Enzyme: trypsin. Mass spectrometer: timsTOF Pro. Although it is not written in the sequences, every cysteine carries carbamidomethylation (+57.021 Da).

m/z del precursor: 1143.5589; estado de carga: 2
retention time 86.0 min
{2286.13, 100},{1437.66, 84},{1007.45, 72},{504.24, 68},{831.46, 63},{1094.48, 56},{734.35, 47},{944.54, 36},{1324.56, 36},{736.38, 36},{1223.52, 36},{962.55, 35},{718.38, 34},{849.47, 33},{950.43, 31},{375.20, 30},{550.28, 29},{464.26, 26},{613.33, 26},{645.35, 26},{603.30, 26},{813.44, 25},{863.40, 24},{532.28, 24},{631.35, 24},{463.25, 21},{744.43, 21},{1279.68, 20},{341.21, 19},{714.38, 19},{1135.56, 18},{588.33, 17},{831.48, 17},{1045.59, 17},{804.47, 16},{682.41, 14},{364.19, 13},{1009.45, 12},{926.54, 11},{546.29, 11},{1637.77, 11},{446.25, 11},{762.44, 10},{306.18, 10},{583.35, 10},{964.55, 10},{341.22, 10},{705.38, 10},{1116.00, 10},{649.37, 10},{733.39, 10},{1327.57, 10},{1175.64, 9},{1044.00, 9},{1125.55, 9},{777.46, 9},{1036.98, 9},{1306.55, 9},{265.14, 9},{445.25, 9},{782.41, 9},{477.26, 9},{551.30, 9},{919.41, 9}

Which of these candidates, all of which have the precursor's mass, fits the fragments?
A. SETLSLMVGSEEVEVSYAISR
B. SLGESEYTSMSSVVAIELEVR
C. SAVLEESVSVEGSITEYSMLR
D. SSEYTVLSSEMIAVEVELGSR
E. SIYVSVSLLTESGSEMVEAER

SIYVSVSLLTESGSEMVEAER, option E. Matches (b and y ions) = 0 for A, 1 for B, 0 for C, 0 for D and 19 for E.

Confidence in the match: very high, 99%
Ion assignments: 1437.66 -> y13 | 1007.45 -> y9 | 504.24 -> y4 | 831.46 -> b8-H2O | 1094.48 -> y10 | 734.35 -> y6 | 944.54 -> b9-H2O | 1324.56 -> y12 | 736.38 -> b7 | 1223.52 -> y11 | 962.55 -> b9 | 718.38 -> b7-H2O | 849.47 -> b8 | 950.43 -> y8 | 375.20 -> y3 | 550.28 -> b5 | 603.30 -> y5 | 863.40 -> y7 | 532.28 -> b5-H2O | 631.35 -> b6-H2O | 463.25 -> b4 | 1279.68 -> b12 | 1045.59 -> b10-H2O | 364.19 -> b3 | 1637.77 -> y15 | 1306.55 -> y12-H2O | 445.25 -> b4-H2O